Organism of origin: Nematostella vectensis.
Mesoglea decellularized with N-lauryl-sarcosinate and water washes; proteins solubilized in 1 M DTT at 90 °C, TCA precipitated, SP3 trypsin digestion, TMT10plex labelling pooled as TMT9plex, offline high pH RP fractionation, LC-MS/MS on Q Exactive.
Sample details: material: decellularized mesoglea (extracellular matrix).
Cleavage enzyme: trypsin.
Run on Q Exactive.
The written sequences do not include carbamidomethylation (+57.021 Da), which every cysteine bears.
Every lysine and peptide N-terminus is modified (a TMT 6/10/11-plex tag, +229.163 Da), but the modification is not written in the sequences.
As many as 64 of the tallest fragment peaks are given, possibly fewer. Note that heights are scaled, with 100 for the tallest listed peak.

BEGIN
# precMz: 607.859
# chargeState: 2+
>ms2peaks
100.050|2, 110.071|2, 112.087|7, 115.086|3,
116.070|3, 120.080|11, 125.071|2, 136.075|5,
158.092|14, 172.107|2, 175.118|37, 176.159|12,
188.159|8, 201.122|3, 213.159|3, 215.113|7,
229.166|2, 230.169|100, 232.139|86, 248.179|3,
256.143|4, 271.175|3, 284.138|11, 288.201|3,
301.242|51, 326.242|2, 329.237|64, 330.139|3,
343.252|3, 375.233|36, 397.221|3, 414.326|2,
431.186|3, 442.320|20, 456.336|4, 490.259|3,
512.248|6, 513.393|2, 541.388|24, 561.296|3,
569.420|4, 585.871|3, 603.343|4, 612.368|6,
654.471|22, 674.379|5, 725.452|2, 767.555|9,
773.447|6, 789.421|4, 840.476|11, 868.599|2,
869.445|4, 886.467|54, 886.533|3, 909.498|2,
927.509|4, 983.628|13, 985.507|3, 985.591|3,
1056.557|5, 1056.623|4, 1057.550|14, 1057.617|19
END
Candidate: VPWLDSLR
Match probability: 99%
Formula: C54[13C]4H92N13[15N]O14
Monoisotopic mass: 1213.7022 Da
Measured neutral mass: 1213.703 Da
Peak identities: 112.087: imm R-17 | 158.092: y1-17 | 175.118: y1 | 230.169: whole tag | 271.175: y2-17 | 288.201: y2 | 301.242: a1 | 329.237: b1 | 375.233: y3 | 397.221: int. PWL | 490.259: y4 | 512.248: int. PWLD | 603.343: y5 | 612.368: b3 | 725.452: b4 | 789.421: y6 | 840.476: b5 | 869.445: y7-17 | 886.467: y7 | 909.498: b6-18 | 927.509: b6